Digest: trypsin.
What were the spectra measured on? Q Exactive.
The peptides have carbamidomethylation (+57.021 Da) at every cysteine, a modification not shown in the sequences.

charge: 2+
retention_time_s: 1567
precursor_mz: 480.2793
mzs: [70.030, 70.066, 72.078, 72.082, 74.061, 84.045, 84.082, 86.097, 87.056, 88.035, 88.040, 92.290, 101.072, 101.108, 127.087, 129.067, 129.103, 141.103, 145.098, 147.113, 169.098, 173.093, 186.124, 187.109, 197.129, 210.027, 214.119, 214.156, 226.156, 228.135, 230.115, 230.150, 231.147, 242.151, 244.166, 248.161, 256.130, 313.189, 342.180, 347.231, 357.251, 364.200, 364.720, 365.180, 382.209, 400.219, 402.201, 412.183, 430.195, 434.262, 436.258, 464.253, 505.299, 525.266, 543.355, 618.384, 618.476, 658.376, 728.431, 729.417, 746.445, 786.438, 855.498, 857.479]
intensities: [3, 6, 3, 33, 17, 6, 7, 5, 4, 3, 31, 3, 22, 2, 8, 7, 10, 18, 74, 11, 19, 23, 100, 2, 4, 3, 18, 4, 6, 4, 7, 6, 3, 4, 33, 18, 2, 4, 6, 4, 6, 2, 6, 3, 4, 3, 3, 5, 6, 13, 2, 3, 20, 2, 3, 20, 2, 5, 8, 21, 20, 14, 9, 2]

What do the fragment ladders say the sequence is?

The precursor m/z of 480.2793 at charge 2+ translates to a neutral mass of 958.544 Da.

y series | from C-terminus | start H2O + H+ (19.018):
y1 147.113: +128.095 = K
y2 248.161: +101.048 = T
y3 347.231: +99.070 = V
y4 434.262: +87.031 = S
y5 505.299: +71.037 = A
y6 618.384: +113.085 = L/I
y7 746.445: +128.061 = Q
From the last y ion up to MH+: 213.11 = a gap that may be G + R, or N + V (this step gives no order)

b series from the N-terminal end, starting value H+ (1.007):
b2 214.119: +213.112 = a gap that may be G + R, or N + V (this step gives no order)
b3 342.180: +128.061 = Q

That gives [gap 213.112]QLASVTK; these steps do not settle the rest. L stands for leucine or isoleucine, which have the same mass.

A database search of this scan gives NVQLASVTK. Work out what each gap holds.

Gap 213.112 -> NV (213.111)
The whole peptide comes to 958.545 Da, against 958.544 measured.

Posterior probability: 0.99
Peaks accounted for: 72.08 -> immonium V, 74.06 -> immonium T, 84.05 -> immonium Q-NH3, 84.08 -> immonium K-NH3, 86.10 -> immonium L/I, 87.06 -> a1, 101.07 -> immonium Q, 101.11 -> immonium K, 129.10 -> y1-H2O, 147.11 -> y1, 169.10 -> SV-H2O internal, 186.12 -> a2, 187.11 -> SV internal, 214.12 -> b2, 214.16 -> QL-CO internal, 228.14 -> VQ internal, 230.15 -> y2-H2O, 242.15 -> QL internal, 248.16 -> y2, 313.19 -> QLA internal, 342.18 -> b3, 347.23 -> y3, 364.72 -> y7-H2O++, 400.22 -> QLAS internal, 434.26 -> y4, 505.30 -> y5, 618.38 -> y6, 728.43 -> y7-H2O, 729.42 -> y7-NH3, 746.45 -> y7
Likely also present: TAGADSVLPK, 2+, precursor 479.76. Ions: 173.09 -> b2, 230.12 -> b3, 244.17 -> y2, 357.25 -> y3, 543.36 -> y5, 658.38 -> y6, 786.44 -> y8, 857.48 -> y9